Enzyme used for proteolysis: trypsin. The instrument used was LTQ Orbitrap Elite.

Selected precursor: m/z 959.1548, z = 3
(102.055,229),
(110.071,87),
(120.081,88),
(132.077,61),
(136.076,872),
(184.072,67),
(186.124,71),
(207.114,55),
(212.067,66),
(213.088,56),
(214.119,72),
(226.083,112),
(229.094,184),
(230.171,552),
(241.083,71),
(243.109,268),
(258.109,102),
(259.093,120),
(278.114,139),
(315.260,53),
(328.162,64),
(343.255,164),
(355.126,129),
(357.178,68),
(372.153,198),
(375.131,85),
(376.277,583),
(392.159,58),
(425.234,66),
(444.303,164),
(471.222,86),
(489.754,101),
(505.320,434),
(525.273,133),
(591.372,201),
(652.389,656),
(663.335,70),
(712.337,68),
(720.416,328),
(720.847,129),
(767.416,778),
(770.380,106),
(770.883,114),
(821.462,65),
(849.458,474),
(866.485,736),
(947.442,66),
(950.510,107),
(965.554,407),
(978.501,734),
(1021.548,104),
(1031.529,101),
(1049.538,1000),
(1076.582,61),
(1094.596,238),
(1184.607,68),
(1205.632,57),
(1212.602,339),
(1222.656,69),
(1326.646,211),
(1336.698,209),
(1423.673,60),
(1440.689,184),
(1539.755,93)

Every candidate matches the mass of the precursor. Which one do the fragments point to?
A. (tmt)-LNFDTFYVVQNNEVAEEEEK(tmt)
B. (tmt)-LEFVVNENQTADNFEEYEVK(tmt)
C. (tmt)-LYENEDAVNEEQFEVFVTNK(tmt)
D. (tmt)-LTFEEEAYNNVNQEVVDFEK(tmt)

Option D.

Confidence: 99%
Assigned peaks: y(1) 376.277 | y(2) 505.320 | y(3) 652.389 | y(4) 767.416 | y(5) 866.485 | y(6) 965.554 | y(7) 1094.596 | y(8) 1222.656 | y(9) 1336.698 | b(1) 343.255 | b(2) 444.303 | b(3) 591.372 | b(4) 720.416 | b(5) 849.458 | b(6) 978.501 | b(7) 1049.538 | b(8) 1212.602 | b(9) 1326.646 | b(10) 1440.689 | b(11) 1539.755 | y(5)-17^2 425.234 | y(7)-18 1076.582 | y(8)-17 1205.632 | b(7)-18 1031.529 | b(10)-17 1423.673 | a(1) 315.260 | a(5) 821.462 | a(6) 950.510 | a(7) 1021.548 | a(8) 1184.607 | NV-28 internal 186.124 | NV internal 214.119 | NN internal 229.094 | EE-18 internal 241.083 | NQ internal 243.109 | QE internal 258.109 | EE internal 259.093 | YN internal 278.114 | NNV internal 328.162 | QEV internal 357.178 | NQE internal 372.153 | YNN internal 392.159 | VNQE internal 471.222 | immonium E 102.055 | immonium F 120.081 | immonium Y 136.076 | intact tag 230.171